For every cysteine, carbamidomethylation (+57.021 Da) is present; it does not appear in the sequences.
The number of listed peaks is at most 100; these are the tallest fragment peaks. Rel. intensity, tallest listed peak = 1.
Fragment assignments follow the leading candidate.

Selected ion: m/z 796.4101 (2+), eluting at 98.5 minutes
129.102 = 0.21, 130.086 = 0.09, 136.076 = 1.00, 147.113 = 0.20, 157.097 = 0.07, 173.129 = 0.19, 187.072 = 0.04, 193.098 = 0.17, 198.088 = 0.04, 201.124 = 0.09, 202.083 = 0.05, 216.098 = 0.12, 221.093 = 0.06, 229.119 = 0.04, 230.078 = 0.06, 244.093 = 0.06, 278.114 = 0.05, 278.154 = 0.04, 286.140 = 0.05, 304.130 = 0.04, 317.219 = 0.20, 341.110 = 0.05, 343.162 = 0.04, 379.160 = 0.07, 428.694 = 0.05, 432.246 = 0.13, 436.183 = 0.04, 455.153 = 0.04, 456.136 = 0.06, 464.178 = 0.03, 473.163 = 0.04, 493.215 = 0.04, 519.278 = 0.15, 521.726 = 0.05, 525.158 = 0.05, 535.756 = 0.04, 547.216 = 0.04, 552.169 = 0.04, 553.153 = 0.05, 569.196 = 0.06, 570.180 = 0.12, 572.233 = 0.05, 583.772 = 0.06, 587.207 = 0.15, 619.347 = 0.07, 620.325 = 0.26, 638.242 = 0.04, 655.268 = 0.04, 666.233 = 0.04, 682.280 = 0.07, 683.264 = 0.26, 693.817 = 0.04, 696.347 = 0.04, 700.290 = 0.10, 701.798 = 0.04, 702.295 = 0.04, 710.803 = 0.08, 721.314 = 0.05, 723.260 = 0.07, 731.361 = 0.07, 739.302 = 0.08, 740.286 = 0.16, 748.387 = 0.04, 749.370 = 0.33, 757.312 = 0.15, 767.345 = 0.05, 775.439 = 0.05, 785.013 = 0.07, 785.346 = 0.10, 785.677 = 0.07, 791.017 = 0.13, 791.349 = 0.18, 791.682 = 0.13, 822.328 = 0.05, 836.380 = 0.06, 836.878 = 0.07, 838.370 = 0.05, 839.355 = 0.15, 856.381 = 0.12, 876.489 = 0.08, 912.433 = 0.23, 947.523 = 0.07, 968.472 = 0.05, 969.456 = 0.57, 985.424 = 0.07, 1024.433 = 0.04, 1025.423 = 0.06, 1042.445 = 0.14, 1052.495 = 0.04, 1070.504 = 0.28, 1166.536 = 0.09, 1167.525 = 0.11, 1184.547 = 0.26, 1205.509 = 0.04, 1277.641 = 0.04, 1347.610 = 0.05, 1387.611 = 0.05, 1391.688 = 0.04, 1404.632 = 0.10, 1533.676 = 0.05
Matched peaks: 147.11: y1 +K, 278.15: y2 +M, 619.35: y5 +EIV, 775.44: y7 +GV, 876.49: y8 +T, 947.52: y9 +A, 1277.64: y12 +SDQ, 1391.69: y13 +N, 696.35: y13^2+, 201.12: b2 +TV, 129.10: y1-18, 130.09: y1-17, 856.38: b9-18, 173.13: a2
Candidates, best first:
1. TVNSDQATGVEIVMK (confidence 0.90)
Precursor error: +8.4 ppm
Taxon: Bombyx mori
Measured neutral mass: 1590.806 Da

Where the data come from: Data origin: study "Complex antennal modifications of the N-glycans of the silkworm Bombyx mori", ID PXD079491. In terms of species, the sample is from Bombyx mori. Protease: trypsin. Data were collected with HCD fragmentation on Q Exactive HF.